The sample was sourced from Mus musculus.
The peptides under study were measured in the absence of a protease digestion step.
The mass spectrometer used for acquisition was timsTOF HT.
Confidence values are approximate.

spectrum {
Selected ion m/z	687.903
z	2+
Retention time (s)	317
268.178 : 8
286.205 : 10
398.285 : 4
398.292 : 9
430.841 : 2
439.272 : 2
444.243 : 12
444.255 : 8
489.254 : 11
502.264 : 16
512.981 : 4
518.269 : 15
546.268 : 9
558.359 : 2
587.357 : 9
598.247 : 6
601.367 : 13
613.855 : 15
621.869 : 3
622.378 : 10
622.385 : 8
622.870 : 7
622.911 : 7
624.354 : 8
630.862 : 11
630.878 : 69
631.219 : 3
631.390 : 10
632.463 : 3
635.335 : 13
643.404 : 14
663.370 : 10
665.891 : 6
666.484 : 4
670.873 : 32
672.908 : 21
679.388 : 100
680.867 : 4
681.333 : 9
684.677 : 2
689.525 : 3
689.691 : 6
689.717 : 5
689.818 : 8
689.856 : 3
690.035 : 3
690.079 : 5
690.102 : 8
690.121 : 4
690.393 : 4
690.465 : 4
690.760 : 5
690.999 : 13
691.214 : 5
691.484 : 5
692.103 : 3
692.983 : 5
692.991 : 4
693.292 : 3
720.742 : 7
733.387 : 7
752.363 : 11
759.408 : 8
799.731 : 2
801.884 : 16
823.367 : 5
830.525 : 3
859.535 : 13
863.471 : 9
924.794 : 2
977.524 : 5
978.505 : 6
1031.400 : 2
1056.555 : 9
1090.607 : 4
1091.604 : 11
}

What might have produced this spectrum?
KRLPKAYQTRN
Conf.: near certain

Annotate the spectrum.
precursor-NH3++ at 679.388, y4 at 518.269, y8++ at 489.254, y6 at 752.363, y5 at 681.333, b2-NH3 at 268.178, y8 at 977.524, y9 at 1090.607, b3 at 398.285, b10++ at 621.869

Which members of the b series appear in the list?
b3 and b10.